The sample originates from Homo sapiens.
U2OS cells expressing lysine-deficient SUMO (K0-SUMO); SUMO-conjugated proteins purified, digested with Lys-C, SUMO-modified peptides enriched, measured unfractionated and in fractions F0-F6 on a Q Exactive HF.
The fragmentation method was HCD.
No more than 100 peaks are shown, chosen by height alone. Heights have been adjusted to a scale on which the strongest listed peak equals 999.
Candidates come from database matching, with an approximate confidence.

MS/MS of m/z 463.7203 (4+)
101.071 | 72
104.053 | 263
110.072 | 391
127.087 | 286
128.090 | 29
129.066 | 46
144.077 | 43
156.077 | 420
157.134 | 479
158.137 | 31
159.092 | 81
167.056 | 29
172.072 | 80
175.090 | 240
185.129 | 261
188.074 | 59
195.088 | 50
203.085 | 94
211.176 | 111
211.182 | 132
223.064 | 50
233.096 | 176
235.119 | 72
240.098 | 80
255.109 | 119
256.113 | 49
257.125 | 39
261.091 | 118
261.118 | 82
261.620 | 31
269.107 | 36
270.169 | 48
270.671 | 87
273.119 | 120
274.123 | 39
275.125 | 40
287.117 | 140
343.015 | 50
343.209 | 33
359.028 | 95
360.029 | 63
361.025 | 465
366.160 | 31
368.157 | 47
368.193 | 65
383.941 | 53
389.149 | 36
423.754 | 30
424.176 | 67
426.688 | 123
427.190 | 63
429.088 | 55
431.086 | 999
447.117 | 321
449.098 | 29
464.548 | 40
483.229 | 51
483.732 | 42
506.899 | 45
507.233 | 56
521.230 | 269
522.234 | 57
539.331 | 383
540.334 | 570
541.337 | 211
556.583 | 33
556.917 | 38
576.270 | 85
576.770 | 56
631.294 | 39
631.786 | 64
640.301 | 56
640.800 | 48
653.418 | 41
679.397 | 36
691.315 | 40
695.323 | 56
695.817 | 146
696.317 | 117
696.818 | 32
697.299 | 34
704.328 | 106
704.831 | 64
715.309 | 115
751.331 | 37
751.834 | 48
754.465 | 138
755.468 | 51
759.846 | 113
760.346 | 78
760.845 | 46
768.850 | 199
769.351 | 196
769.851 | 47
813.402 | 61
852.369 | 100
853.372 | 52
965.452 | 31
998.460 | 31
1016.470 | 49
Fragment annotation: y1 +H = 156.08, y2 +M = 287.12, y3 +H = 424.18, y4 +P = 521.23, y4²⁺ = 261.12, y6 +GH = 715.31, y7 +H = 852.37, y7²⁺ = 426.69, y8 +L = 965.45, y8²⁺ = 483.23, y9²⁺ +W = 576.27, y10²⁺ +Q = 640.30, y11²⁺ +Q = 704.33, y12²⁺ +E = 768.85, y13³⁺ +M = 556.58, b2 +LA = 185.13, y2-H2O = 269.11, y10-NH3²⁺ = 631.79, y11-NH3²⁺ = 695.82, y12-H2O²⁺ = 759.85, a2 = 157.13, internal PHM = 366.16, internal MEQ = 389.15, imm. Q = 101.07, imm. M = 104.05, imm. H = 110.07, imm. W = 159.09, a2 M+1 = 158.14, y4²⁺ M+1 = 261.62, y7²⁺ M+1 = 427.19, y8²⁺ M+1 = 483.73, y4 M+1 = 522.23, y13³⁺ M+1 = 556.92, y9²⁺ M+1 = 576.77, y10²⁺ M+1 = 640.80, y11-NH3²⁺ M+1 = 696.32, y11-NH3²⁺ M+2 = 696.82, y11²⁺ M+1 = 704.83, y12-H2O²⁺ M+1 = 760.35, y12-H2O²⁺ M+2 = 760.85, y12²⁺ M+1 = 769.35, y12²⁺ M+2 = 769.85, y7 M+1 = 853.37
Suggested sequence: LAMEQQWLHGHPHMH (prob. 99%)
Formula: C82H118N26O20S2; Calculated monoisotopic mass: 1850.8457 Da; Taxon: Homo sapiens; Measured neutral mass: 1850.852 Da; Order not fixed by the main ion series: L1-A2, G10-H11